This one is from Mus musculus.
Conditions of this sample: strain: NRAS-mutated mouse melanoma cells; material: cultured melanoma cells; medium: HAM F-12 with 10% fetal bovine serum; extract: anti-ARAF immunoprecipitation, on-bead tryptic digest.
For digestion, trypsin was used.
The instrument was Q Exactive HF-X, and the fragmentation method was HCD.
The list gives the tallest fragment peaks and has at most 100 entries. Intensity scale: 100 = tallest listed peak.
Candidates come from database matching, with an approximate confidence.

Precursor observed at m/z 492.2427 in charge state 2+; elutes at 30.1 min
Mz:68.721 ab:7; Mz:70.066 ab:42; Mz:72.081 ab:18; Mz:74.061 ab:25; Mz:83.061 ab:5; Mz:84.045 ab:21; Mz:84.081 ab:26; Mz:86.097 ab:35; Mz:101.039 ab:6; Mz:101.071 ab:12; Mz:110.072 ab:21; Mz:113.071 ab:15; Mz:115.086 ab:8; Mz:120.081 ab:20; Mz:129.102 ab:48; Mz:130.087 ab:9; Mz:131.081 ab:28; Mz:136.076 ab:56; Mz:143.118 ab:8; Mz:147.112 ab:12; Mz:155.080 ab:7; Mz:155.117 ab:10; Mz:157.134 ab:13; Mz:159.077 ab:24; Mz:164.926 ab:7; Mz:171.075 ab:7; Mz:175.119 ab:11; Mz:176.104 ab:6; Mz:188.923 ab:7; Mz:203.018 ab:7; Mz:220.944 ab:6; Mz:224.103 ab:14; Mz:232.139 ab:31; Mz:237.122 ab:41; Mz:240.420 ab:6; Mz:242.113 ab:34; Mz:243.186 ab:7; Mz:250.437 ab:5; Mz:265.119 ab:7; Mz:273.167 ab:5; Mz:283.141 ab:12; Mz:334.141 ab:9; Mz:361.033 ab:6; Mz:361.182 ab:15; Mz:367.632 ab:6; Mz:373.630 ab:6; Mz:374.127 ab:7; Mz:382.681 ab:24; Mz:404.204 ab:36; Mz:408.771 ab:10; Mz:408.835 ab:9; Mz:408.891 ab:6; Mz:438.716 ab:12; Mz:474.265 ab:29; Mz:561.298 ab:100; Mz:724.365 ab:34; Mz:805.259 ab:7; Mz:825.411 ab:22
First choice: ASTYSLEGR (99%)
Calculated mass: 982.4720 Da | Explained intensity: 53% | Species: Mus musculus | Residues the ladder does not order: A1-S2
Assignments: 74.061 imm(T) | 84.045 imm(E-H2O) | 86.097 imm(L/I) | 131.081 a2 | 136.076 imm(Y) | 159.077 b2 | 175.119 y1 | 232.139 y2 | 237.122 TY-CO internal | 242.113 b3-H2O | 265.119 TY internal | 361.182 y3 | 404.204 y7-H2O++ | 474.265 y4 | 561.298 y5 | 724.365 y6 | 825.411 y7